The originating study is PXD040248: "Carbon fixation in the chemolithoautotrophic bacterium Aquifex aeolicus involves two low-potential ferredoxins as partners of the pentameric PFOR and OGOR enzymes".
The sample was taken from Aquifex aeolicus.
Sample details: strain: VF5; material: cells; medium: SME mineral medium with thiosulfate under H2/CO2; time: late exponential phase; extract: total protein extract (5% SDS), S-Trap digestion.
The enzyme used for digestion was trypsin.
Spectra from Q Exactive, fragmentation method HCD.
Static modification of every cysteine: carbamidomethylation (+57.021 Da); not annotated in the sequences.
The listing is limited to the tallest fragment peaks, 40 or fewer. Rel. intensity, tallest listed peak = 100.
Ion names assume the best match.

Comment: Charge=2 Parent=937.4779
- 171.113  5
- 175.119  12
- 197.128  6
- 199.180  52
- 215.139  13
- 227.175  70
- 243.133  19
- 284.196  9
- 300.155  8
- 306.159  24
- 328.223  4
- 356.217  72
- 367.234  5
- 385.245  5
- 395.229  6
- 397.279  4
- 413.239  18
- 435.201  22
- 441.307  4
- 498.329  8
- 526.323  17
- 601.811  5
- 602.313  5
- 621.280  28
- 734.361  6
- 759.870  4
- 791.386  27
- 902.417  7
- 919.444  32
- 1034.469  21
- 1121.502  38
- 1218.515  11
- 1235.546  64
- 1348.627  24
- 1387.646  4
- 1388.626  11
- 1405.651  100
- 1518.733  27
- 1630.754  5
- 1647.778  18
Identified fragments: 175.119 is y(1) +R, 306.159 is y(2) +M, 435.201 is y(3) +E, 621.280 is y(4) +W, 734.361 is y(5) +L, 791.386 is y(6) +G, 919.444 is y(7) +Q, 1034.469 is y(8) +D, 1121.502 is y(9) +S, 1235.546 is y(10) +N, 1348.627 is y(11) +L, 1405.651 is y(12) +G, 1518.733 is y(13) +I, 759.870 is y(13) 2+, 1647.778 is y(14) +E, 227.175 is b(2) +IL, 356.217 is b(3) +E, 526.323 is b(5) +IG, 902.417 is y(7)-NH3, 1218.515 is y(10)-NH3, 1387.646 is y(12)-H2O, 1388.626 is y(12)-NH3, 1630.754 is y(14)-NH3, 199.180 is a(2), 328.223 is a(3), 498.329 is a(5), 171.113 is int IG, 215.139 is int LE-CO, 243.133 is int LE, 284.196 is int IGL, 300.155 is int EIG, 413.239 is int LEIG
Possible peptides:
1) ILEIGLNSDQGLWEMR, probability 99%
Mods: none
Formula: C82H132N22O26S
Theoretical neutral mass: 1872.9404 Da
Precursor error: +0.5 ppm
Share of listed intensity explained: 95%
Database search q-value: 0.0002
Protein: Ferredoxin oxidoreductase beta subunit (forB1, O67255)
Organism: Aquifex aeolicus
Residues the ladder does not order: none